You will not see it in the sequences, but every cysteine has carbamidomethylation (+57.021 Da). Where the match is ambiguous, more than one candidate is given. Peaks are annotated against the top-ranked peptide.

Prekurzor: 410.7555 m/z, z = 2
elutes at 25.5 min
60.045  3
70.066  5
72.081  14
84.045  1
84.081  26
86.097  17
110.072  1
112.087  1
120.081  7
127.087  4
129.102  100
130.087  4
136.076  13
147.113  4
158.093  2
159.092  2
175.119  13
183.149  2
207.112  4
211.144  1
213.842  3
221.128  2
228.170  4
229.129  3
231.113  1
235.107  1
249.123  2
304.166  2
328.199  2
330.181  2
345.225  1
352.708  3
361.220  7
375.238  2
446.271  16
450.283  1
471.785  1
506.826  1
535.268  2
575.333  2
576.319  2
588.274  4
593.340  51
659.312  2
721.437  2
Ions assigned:
175.119  y1 +R
345.225  y3 +VA
446.271  y4 +T
593.340  y5 +F
721.437  y6 +K
361.220  y6++
228.170  b2 +VK
375.238  b3 +F
158.093  y1-NH3
229.129  y2-NH3
328.199  y3-NH3
575.333  y5-H2O
576.319  y5-NH3
352.708  y6-NH3++
211.144  b2-NH3
72.081  immonium V
84.081  immonium K-NH3
112.087  immonium R-NH3
120.081  immonium F
First choice: VKFTVAR, near certain
Modified residues: none | Error: -0.3 ppm | Matched intensity: 47% | Bond coverage: 5 of 6 | From protein: Ribosomal protein L3 (DPMN_024036, A0A9D4LP06)

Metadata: The material is from Dreissena polymorpha. The protease here was trypsin. Acquisition was done on Q Exactive.